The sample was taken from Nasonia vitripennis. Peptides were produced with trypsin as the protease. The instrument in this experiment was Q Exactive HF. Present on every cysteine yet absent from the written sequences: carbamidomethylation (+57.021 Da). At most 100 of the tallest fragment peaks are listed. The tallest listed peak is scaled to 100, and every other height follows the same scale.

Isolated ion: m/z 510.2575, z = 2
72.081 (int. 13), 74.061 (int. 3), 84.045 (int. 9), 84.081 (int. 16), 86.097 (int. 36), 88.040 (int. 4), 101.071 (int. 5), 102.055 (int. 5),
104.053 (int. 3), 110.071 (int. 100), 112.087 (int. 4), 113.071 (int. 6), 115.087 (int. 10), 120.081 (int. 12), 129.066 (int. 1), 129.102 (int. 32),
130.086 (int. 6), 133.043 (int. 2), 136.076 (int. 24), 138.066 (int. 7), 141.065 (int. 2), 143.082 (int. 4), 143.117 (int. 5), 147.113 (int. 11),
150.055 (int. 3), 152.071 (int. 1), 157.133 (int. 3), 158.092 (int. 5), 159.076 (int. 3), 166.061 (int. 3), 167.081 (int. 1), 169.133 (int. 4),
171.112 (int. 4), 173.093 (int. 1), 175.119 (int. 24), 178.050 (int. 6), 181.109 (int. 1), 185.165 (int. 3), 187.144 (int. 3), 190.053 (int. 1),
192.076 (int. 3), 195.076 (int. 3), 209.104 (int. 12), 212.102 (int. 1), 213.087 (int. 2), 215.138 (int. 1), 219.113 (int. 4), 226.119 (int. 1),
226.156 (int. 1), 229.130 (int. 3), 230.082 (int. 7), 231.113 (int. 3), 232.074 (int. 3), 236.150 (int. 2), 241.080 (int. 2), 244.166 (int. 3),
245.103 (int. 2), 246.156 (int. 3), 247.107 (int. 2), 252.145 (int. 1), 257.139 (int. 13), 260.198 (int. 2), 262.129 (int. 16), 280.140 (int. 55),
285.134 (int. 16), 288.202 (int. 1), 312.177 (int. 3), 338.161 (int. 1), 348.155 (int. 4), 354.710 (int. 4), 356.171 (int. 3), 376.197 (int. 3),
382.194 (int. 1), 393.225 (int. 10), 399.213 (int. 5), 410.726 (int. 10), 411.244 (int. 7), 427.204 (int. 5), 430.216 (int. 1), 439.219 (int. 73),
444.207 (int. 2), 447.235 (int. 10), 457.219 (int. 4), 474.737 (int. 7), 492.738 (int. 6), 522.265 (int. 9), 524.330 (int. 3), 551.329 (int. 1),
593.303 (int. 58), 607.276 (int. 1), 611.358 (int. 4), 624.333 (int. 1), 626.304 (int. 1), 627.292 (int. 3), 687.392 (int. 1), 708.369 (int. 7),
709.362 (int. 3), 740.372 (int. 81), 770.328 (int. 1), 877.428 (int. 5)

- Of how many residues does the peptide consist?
  Residue count: 9.

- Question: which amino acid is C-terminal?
  R, arginine.

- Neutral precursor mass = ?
  Using (m/z − 1.00728) × 2, the mass is 1018.500 Da.

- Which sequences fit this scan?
  AAHFAEFAR, probability 0.99

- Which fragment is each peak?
  84.045 = imm E-18, 102.055 = imm E, 110.071 = imm H, 112.087 = imm R-17, 115.087 = a2, 120.081 = imm F, 143.082 = b2, 158.092 = y1-17, 175.119 = y1, 181.109 = int. AH-28, 209.104 = int. AH, 219.113 = int. FA, 229.130 = y2-17, 246.156 = y2, 252.145 = a3, 257.139 = int. HF-28, 262.129 = b3-18, 280.140 = b3, 285.134 = int. HF, 348.155 = int. FAE, 356.171 = int. AHF, 376.197 = y3-17, 393.225 = y3, 399.213 = a4, 427.204 = b4, 430.216 = y7-18^2, 439.219 = y7^2, 474.737 = y8^2, 522.265 = y4, 593.303 = y5, 627.292 = b6, 740.372 = y6, 877.428 = y7

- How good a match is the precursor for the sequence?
  The theoretical m/z is 510.2565, which gives an error of +1.9 ppm.

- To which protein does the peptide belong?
  Uncharacterized protein (100118785, A0A7M7G1N3), residues 55 to 63.